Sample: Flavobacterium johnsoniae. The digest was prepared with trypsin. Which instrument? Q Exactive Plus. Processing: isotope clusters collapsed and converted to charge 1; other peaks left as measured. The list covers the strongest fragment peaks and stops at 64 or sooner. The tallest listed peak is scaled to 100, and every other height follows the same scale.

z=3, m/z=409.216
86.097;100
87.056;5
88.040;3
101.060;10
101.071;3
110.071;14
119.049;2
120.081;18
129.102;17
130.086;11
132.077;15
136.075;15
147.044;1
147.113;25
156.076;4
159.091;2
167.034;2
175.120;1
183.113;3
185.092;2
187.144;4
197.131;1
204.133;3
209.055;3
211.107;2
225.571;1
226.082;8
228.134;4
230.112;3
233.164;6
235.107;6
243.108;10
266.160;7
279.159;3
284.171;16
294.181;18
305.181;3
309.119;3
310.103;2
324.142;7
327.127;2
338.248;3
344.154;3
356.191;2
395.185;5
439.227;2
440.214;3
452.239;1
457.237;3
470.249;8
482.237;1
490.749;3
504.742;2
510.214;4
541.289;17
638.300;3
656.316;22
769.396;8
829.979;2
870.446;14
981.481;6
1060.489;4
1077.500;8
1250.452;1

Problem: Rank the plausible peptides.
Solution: INQTLDAWHK
Estimated confidence: 99%

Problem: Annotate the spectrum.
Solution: y1 147.113 | y2 284.171 | y3 470.249 | y4 541.289 | y5 656.316 | y6 769.396 | y7 870.446 | b2 228.134 | b3 356.191 | b4 457.237 | y1-H2O 129.102 | y1-NH3 130.086 | y2-H2O 266.160 | y3-H2O 452.239 | y5-H2O 638.300 | y8-NH3 981.481 | y8-H2O^2+ 490.749 | b2-NH3 211.107 | b4-H2O 439.227 | b4-NH3 440.214 | internal QT 230.112 | internal NQ 243.108 | internal WH 324.142 | internal NQT 344.154 | Imm-L/I 86.097 | Imm-N 87.056 | Imm-D 88.040 | Imm-Q 101.071 | Imm-H 110.071 | Imm-W 159.091